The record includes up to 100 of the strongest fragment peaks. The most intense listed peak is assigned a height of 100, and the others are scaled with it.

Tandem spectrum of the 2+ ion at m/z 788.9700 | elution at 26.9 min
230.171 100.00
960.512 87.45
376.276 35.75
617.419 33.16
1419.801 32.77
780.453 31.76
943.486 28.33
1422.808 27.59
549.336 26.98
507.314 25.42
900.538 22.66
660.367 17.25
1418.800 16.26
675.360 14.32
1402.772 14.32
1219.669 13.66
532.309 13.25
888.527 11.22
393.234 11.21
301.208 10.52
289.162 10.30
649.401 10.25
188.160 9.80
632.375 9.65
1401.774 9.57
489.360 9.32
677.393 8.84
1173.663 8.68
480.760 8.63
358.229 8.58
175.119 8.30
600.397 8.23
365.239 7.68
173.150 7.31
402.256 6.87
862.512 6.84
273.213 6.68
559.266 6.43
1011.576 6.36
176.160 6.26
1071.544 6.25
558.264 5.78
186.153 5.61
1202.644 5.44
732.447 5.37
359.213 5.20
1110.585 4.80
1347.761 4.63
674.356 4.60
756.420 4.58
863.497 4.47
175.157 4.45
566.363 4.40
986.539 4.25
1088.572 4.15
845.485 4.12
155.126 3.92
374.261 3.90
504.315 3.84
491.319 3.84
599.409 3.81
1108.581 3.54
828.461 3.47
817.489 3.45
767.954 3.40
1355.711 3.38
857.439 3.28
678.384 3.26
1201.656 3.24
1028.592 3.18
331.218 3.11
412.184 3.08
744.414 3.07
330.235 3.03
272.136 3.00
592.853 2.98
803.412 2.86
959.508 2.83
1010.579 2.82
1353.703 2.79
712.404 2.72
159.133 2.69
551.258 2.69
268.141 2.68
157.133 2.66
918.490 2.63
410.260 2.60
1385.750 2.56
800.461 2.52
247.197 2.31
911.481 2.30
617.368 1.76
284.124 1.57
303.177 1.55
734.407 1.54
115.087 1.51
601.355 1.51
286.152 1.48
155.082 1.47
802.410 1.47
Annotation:
* 230.171 = tag ion
* 960.512 = b6
* 376.276 = y1
* 617.419 = y3
* 780.453 = precursor-NH3++
* 943.486 = b6-NH3
* 549.336 = b2
* 900.538 = y6
* 660.367 = b3-NH3
* 532.309 = b2-NH3
* 393.234 = b1
* 649.401 = a3
* 489.360 = y2
* 677.393 = b3
* 1173.663 = a8
* 480.760 = b6++
* 600.397 = y3-NH3
* 365.239 = a1
* 1011.576 = y7-NH3
* 1071.544 = b7-NH3
* 732.447 = y4
* 1088.572 = b7
* 845.485 = b5
* 599.409 = y3-H2O
* 828.461 = b5-NH3
* 817.489 = a5
* 1201.656 = b8
* 1028.592 = y7
* 412.184 = internal QPAD
* 592.853 = y8++
* 1010.579 = y7-H2O
* 284.124 = internal PAD
Shortlist:
* (tmt)-YRQPADQLK(tmt) (prob. 0.99)
Elemental formula: C65[13C]8H119N17[15N]2O19; Monoisotopic mass: 1575.9139 Da; Precursor mass error: +7.3 ppm; Explained intensity: 56%; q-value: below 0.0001; Protein match: Nebulin (Neb, A0A571BF58); Organism: Mus musculus; Order not shown by the fragments: P4-A5

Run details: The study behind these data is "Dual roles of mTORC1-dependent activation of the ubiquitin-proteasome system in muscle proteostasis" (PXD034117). The origin of the sample is Mus musculus. Sample conditions: material: skeletal muscle. Digestion was done with trypsin. Acquisition instrument: Q Exactive HF.